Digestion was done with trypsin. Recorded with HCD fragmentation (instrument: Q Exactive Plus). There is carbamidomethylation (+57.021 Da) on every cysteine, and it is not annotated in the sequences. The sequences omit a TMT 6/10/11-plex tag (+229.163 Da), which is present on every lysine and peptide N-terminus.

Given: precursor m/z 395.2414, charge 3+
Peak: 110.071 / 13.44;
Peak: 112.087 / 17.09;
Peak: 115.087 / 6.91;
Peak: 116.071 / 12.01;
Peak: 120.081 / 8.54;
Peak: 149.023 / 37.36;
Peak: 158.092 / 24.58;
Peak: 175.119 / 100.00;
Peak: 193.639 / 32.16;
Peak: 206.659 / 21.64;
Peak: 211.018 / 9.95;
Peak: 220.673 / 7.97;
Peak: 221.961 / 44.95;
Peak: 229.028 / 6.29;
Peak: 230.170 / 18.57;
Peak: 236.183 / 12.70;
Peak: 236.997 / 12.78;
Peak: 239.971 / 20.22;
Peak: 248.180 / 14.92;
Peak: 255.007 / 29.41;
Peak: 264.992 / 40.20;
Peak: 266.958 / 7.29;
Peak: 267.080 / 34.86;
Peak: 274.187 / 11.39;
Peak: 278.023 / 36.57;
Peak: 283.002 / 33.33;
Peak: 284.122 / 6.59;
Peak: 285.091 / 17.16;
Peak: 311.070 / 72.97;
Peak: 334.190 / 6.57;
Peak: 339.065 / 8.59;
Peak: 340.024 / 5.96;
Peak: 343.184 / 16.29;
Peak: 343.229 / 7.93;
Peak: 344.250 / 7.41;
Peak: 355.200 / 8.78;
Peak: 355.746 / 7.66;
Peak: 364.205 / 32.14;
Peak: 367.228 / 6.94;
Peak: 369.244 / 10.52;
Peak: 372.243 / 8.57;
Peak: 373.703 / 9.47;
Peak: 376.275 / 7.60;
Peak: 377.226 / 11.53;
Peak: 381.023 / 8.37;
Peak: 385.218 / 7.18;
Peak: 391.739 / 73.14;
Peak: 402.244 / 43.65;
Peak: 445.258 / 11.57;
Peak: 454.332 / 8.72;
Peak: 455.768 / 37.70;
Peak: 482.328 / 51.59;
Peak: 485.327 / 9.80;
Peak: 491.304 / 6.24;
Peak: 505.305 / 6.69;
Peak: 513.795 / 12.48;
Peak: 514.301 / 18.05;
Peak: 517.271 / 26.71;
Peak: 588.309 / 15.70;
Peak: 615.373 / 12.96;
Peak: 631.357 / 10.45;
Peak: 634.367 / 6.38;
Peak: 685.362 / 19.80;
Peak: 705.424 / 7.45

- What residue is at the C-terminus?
  R, arginine.

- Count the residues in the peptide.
  A total of 8 residues.

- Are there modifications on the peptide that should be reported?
  No modification to report.

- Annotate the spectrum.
  175.119 -> y1 | 274.187 -> y2 | 402.244 -> y3 | 517.271 -> y4 | 588.309 -> y5 | 685.362 -> y6 | 343.184 -> y6^2 | 193.639 -> b1^2 | 391.739 -> b5^2 | 455.768 -> b6^2 | 505.305 -> b7^2 | 158.092 -> y1-NH3 | 385.218 -> y3-NH3 | 482.328 -> b2-NH3 | 284.122 -> int PAD | 112.087 -> R-NH3 immonium | 230.170 -> intact tag

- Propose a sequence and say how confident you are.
  RIPADQVR [99%]